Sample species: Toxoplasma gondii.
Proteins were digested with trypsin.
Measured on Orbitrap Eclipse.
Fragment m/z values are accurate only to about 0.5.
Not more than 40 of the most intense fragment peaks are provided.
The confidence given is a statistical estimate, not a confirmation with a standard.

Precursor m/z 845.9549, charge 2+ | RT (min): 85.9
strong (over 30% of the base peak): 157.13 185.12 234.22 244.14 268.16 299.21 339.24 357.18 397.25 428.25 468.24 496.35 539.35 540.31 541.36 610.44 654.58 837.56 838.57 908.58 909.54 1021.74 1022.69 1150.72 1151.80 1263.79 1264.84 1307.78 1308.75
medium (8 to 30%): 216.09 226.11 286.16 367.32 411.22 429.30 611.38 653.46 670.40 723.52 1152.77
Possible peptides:
  ALNELELANLAAAYSK (high)
Calculated mass: 1689.8938 Da
Error: +0.9 ppm
Bonds covered: 13 of 15
Neutral mass: 1689.895 Da
Order taken from the database: A1-L2, S15-K16
Identified fragments:
157.13	a2+
185.12	b2+
216.09	y2-H2O+
234.22	y2+
299.21	b3+
397.25	y3+
411.22	b4-NH3+
428.25	b4+
429.30	b4+ M+1
468.24	y4+
539.35	y5+
541.36	b5+
610.44	y6+
611.38	y6+ M+1
653.46	b6-NH3+
670.40	b6+
723.52	y7+
837.56	y8+
838.57	y8+ M+1
908.58	y9+
909.54	y9+ M+1
1021.74	y10+
1022.69	y10+ M+1
1150.72	y11+
1151.80	y11+ M+1
1263.79	y12+
1264.84	y12+ M+1